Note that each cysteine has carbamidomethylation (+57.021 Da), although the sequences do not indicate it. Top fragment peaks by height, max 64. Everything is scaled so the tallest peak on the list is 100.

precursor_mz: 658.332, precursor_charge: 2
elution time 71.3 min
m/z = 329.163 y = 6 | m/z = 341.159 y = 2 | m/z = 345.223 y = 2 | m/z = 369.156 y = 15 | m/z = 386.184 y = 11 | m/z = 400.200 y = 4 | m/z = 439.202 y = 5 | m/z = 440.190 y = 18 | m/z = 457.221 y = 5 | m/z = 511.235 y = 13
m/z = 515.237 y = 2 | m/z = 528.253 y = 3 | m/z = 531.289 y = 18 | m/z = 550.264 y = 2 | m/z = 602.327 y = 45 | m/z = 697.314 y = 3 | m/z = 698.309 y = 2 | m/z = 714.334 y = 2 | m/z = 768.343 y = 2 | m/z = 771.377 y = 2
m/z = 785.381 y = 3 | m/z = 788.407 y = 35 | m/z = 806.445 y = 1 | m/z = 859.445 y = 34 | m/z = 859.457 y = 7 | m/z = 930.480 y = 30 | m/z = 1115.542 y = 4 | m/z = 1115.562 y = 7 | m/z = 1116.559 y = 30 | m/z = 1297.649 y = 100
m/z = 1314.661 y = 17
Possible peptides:
1. QAWAAWAGEIGR: 99%
Modified residues: none
Elemental formula: C60H86N18O16
Explained intensity: 66%
Stretches of unproven order: Q1-A2, G8-E9, I10-R12
Peak assignments:
329.16: internal AWA
345.22: y3
369.16: b3-NH3
386.18: b3
400.20: internal AWAA
440.19: b4-NH3
457.22: b4
511.24: b5-NH3
528.25: b5
531.29: y5
550.26: y10-NH3^2+
602.33: y6
697.31: b6-NH3
714.33: b6
768.34: b7-NH3
771.38: y7-NH3
785.38: b7
788.41: y7
859.45: y8
930.48: y9
1116.56: y10

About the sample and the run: Enzyme used for proteolysis: trypsin. Data were collected on timsTOF HT.